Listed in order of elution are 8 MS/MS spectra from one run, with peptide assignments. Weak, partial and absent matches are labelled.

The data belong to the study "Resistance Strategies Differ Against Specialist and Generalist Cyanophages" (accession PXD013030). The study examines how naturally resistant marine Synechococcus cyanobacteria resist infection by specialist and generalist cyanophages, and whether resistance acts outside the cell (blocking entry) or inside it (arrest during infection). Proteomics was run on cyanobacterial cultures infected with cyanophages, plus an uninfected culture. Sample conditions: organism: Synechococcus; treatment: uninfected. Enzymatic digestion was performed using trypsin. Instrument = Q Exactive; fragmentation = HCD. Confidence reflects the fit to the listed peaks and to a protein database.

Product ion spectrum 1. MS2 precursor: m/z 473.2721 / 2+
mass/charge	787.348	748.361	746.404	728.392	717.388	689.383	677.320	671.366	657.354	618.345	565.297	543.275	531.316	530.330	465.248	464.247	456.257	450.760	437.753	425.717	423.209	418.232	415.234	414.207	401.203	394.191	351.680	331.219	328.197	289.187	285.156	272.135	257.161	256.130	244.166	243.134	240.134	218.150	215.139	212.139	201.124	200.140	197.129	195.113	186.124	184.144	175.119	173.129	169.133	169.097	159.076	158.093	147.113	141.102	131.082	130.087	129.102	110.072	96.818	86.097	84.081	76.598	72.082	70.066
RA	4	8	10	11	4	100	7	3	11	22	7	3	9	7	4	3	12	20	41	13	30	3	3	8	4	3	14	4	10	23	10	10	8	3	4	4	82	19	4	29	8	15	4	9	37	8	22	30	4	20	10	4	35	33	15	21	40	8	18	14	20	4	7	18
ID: AK[Carbamidomethyl]ASLEAAK
ID confidence: 50%
Other possibilities: [Carbamidomethyl]-AKASLEAAK, probability 20%; something else, probability 30%
Too few site-determining ions to place the modification firmly.
Observed mass: 944.530 Da
Fragment ions, assuming the first:
y7 689.383
b2-NH3 240.134
y8^2+ 437.753
y1-H2O 129.102
y1 147.113
y3 289.187
y6 618.345
y1-NH3 130.087
Imm-K-NH3 84.081
y2 218.150
internal AS-CO 131.082
y2-H2O 200.140
Imm-L/I 86.097
b7 728.392
b6 657.354
b3 328.197
internal AS 159.076
y5 531.316
y2-NH3 201.124
b2 257.161
internal LE-CO 215.139
internal LE 243.134
y4-NH3 401.203
y4 418.232
b4 415.234
y7-H2O 671.366

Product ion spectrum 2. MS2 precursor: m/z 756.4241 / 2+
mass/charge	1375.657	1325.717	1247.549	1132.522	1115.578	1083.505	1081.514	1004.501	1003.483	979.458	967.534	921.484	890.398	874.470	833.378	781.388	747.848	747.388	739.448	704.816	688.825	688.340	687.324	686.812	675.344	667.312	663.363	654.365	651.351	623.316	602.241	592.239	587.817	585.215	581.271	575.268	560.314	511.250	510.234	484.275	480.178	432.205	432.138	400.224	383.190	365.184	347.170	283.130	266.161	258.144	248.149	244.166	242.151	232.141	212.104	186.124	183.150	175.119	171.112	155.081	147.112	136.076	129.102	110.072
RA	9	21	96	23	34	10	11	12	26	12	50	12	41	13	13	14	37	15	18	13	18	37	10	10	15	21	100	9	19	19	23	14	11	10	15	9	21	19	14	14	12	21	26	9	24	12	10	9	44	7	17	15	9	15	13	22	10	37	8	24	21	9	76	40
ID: GKPIPRPGTPESFK as its M+1 isotope
ID confidence: 35%
Other possibilities: something else, probability 65%
Observed mass: 1510.834 Da (M+1 peak)
Fragment ions:
y12^2+ 663.363
y1-H2O 129.102
y10 1115.578
y7^2+ 383.190
b2 186.124
y1 147.112
y12 1325.717
y12-H2O^2+ 654.365

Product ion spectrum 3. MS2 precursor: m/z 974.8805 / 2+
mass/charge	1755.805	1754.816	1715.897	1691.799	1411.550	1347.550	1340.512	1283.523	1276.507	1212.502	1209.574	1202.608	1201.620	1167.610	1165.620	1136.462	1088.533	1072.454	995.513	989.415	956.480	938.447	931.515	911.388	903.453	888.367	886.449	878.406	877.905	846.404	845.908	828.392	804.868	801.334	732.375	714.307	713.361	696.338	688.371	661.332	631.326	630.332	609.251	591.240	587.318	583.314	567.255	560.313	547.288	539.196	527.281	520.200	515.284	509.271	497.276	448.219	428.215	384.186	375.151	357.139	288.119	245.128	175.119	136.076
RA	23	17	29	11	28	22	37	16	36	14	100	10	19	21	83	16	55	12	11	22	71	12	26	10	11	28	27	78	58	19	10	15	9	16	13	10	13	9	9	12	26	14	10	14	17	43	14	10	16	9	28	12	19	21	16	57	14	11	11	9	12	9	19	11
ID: TADSYAGMM[Dioxidation]TSSFNM[Oxidation]MR
ID confidence: 40%
Other possibilities: TADSYAGM[Dioxidation]MTSSFNM[Oxidation]MR, probability 25%; TADSYAGM[Dioxidation]MTSSFNMM[Oxidation]R, probability 20%
Too few site-determining ions to place the modification firmly.
Observed mass: 1947.746 Da
Fragment ions, assuming the first:
y11 1340.512
y11-CH4SO 1276.507
y12 1411.550
y7 888.367
y8 989.415
y12-CH4SO 1347.550
y1 175.119
y6 801.334
b6-H2O 591.240
b5-H2O 520.200
b3 288.119
Imm-Y 136.076
b4 375.151
y5 714.307
b6 609.251
b4-H2O 357.139

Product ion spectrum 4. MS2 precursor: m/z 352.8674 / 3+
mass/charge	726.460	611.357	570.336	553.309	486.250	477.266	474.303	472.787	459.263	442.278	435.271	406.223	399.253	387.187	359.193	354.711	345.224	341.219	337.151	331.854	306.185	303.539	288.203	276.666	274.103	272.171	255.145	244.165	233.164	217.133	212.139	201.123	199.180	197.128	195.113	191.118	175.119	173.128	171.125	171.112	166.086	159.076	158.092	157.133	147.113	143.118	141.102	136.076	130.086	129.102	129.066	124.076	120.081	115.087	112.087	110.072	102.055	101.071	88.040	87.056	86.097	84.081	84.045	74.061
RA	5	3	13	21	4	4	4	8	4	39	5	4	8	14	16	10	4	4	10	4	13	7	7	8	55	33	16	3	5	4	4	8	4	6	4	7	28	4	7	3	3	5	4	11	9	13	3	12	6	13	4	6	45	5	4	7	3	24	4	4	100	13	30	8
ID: TGDIVQGLPR as its M+1 isotope
ID confidence: 99%
Modifications: none; Calculated mass: 1054.5771 Da; Matched intensity: 59%; Observed mass: 1055.580 Da (M+1 peak)
Fragment ions:
Imm-L/I 86.097
b3 274.103
y4 442.278
y2 272.171
Imm-Q-NH3 84.045
y1 175.119
Imm-Q 101.071
y5-NH3 553.309
a4 359.193
y2-NH3 255.145
b4 387.187
y5 570.336
internal GL-CO 143.118
a1 74.061
b2 159.076
y1-NH3 158.092
internal IVQ 341.219
b5 486.250
Imm-R-NH3 112.087
Imm-D 88.040
internal GL 171.112

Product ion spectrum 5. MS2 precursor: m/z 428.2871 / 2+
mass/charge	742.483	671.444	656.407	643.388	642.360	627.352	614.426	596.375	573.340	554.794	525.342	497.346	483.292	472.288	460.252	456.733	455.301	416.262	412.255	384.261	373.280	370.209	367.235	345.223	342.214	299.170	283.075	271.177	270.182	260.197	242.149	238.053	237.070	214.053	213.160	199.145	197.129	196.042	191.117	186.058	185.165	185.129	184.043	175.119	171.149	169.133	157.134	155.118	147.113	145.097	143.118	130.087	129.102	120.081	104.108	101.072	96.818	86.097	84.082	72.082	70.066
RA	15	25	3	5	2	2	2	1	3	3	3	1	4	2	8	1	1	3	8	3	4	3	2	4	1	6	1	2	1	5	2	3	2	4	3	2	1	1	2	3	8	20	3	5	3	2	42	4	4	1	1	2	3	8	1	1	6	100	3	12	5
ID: unassigned
Observed mass: 854.560 Da

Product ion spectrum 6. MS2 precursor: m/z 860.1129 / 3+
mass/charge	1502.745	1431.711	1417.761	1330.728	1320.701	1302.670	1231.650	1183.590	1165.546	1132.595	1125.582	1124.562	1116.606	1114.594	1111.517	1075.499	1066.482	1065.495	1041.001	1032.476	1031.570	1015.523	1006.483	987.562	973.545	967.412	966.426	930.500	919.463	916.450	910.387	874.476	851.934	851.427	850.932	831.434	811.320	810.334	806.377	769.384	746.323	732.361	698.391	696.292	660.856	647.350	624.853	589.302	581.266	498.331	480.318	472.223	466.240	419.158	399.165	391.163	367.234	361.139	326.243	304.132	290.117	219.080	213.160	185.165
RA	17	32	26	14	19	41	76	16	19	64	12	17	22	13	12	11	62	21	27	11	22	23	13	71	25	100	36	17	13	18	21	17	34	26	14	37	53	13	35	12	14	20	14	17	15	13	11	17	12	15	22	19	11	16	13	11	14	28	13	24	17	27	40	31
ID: VILTAPGKGDGVGTFVVGVN[Deamidated]DDQYR
ID confidence: 90%
Modifications: deamidation on N20; Calculated mass: 2577.3075 Da; Matched intensity: 32%; Observed mass: 2577.317 Da
Fragment ions:
y8 967.412
y9 1066.482
y6 811.320
b2 213.160
a2 185.165
y20^2+ 1041.001
b5-H2O 480.318
y7 910.387
y10 1165.546
y5 696.292
y23^2+ 1183.590
b5 498.331
b15-H2O^2+ 698.391
b3 326.243
y4 581.266
b14-H2O^2+ 624.853
y3 466.240
y20-NH3^2+ 1032.476

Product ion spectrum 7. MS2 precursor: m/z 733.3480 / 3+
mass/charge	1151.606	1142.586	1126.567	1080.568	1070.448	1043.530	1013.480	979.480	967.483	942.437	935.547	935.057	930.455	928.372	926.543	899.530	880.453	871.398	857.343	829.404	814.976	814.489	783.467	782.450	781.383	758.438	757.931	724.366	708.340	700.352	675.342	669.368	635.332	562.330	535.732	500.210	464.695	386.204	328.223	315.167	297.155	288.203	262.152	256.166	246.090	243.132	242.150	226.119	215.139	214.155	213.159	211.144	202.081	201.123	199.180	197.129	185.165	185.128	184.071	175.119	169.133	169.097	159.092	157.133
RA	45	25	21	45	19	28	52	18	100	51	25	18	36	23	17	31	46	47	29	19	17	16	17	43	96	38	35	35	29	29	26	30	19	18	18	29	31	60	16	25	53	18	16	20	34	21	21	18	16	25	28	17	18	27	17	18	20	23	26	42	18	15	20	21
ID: RGADLVGLPENFAFM[Oxidation]GEDSR as its M+1 isotope
ID confidence: 40%
Other possibilities: something else, probability 60%
Observed mass: 2197.022 Da (M+1 peak)
Fragment ions:
b8 782.450
y1 175.119
y8^2+ 464.695
b7 669.368
y7 857.343
y8 928.372
b12^2+ 635.332
y2 262.152

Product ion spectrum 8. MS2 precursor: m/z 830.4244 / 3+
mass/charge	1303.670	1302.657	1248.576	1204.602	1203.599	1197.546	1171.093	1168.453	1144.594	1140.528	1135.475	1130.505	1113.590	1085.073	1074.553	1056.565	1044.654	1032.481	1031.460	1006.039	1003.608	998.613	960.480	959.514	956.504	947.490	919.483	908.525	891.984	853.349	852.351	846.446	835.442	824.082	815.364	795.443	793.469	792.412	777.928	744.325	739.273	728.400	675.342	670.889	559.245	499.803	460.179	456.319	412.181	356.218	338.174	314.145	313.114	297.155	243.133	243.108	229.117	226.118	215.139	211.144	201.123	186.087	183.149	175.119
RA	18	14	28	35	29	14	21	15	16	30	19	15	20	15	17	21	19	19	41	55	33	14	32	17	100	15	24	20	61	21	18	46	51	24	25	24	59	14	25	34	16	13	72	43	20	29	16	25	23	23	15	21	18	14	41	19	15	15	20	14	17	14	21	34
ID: FN[Deamidated]GGTVEIDVDLNDVRPVGETLK as its M+1 isotope
ID confidence: 90%
Modifications: deamidation on N2; Calculated mass: 2487.2493 Da; Matched intensity: 28%; Observed mass: 2488.251 Da (M+1 peak)
Fragment ions:
y17^2+ 956.504
y16^2+ 891.984
y18^2+ 1006.039
y15^2+ 835.442
y9^2+ 499.803
y14^2+ 777.928
prec-H2O^3+ 824.082
y22^2+ 1171.093
y19^2+ 1056.565
y21^2+ 1113.590
b5-H2O 460.179
y20^2+ 1085.073
b11-H2O 1130.505
y13^2+ 728.400